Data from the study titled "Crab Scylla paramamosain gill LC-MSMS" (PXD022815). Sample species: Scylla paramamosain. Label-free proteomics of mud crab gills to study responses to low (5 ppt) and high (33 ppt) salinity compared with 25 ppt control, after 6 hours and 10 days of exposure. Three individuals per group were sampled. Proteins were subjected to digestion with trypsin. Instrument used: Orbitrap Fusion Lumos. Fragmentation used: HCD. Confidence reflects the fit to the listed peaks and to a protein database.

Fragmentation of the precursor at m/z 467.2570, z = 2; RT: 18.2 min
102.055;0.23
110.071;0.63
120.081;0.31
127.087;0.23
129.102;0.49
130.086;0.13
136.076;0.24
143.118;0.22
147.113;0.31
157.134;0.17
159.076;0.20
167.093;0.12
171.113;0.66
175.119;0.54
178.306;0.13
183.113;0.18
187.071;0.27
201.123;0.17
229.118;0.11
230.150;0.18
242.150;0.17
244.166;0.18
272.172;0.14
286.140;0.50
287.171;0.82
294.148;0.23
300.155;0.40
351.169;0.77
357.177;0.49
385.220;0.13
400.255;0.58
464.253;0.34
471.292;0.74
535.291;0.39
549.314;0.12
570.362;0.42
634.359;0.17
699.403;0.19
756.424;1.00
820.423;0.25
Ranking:
1. IGEVAIGM(+15.99)K (0.99)
Modifications: oxidation on M8
Precursor mass error: -0.7 ppm
Backbone bonds with an ion: 8 of 8
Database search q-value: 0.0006
Measured neutral mass: 932.499 Da
Order not fixed by the main ion series: none
What each peak is:
102.055;0.23 imm(E)
110.071;0.63 ?
120.081;0.31 ?
127.087;0.23 ?
129.102;0.49 y1-H2O
130.086;0.13 y1-NH3
136.076;0.24 ?
143.118;0.22 a2
147.113;0.31 y1
157.134;0.17 ?
159.076;0.20 ?
167.093;0.12 ?
171.113;0.66 b2
175.119;0.54 ?
178.306;0.13 ?
183.113;0.18 ?
187.071;0.27 ?
201.123;0.17 ?
229.118;0.11 ?
230.150;0.18 y2-CH4SO
242.150;0.17 int. AIG
244.166;0.18 ?
272.172;0.14 ?
286.140;0.50 int. GEV
287.171;0.82 y3-CH4SO
294.148;0.23 y2
300.155;0.40 b3
351.169;0.77 y3
357.177;0.49 int. GEVA
385.220;0.13 ?
400.255;0.58 y4-CH4SO
464.253;0.34 y4
471.292;0.74 y5-CH4SO
535.291;0.39 y5
549.314;0.12 ?
570.362;0.42 y6-CH4SO
634.359;0.17 y6
699.403;0.19 y7-CH4SO
756.424;1.00 y8-CH4SO
820.423;0.25 y8